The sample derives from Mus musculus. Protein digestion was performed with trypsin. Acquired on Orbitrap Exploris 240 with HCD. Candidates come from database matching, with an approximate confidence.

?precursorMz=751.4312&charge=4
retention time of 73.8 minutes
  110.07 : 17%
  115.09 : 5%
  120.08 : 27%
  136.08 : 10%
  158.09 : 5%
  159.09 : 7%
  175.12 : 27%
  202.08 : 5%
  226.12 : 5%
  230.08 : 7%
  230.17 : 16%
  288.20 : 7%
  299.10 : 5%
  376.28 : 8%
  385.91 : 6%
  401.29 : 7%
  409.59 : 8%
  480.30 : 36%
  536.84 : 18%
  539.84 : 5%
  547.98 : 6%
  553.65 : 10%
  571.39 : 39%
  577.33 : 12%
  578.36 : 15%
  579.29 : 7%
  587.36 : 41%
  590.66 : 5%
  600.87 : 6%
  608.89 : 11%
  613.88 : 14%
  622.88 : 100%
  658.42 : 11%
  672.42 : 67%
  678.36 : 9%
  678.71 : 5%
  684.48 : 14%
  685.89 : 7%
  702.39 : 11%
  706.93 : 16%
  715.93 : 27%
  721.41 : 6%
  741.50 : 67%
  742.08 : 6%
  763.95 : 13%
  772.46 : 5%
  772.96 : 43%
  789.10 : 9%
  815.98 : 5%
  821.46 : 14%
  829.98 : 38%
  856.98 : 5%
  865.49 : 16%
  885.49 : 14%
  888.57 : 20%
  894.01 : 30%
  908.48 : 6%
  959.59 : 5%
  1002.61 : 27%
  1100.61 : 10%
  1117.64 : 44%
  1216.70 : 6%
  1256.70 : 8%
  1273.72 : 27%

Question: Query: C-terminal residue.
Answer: R (arginine).

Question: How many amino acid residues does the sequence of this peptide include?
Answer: 25 amino acid residues.

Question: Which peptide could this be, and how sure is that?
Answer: [+229.1629]-TGVK[+229.1629]DLTAVSNNAGVDNFGLGLLLR [99%]

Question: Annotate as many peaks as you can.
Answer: 120.08 imm F, 158.09 y1-NH3, 175.12 y1, 202.08 int SN, 230.08 int DN, 230.17 cleaved tag, 288.20 y2, 401.29 y3, 480.30 b5^2, 536.84 b6^2, 571.39 y5, 578.36 b7-H2O^2, 587.36 b7^2, 613.88 b8-H2O^2, 622.88 b8^2, 672.42 b9^2, 684.48 y6, 706.93 b10-H2O^2, 715.93 b10^2, 741.50 y7, 763.95 b11-H2O^2, 772.96 b11^2, 821.46 b12-NH3^2, 829.98 b12^2, 856.98 b13-NH3^2, 865.49 b13^2, 885.49 b14-NH3^2, 888.57 y8, 894.01 b14^2, 959.59 b5, 1002.61 y9, 1100.61 y10-NH3, 1117.64 y10, 1216.70 y11, 1256.70 y12-NH3, 1273.72 y12

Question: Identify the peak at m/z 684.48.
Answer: m/z 684.48 is y6: the last 6 residues (LGLLLR), charge 1+.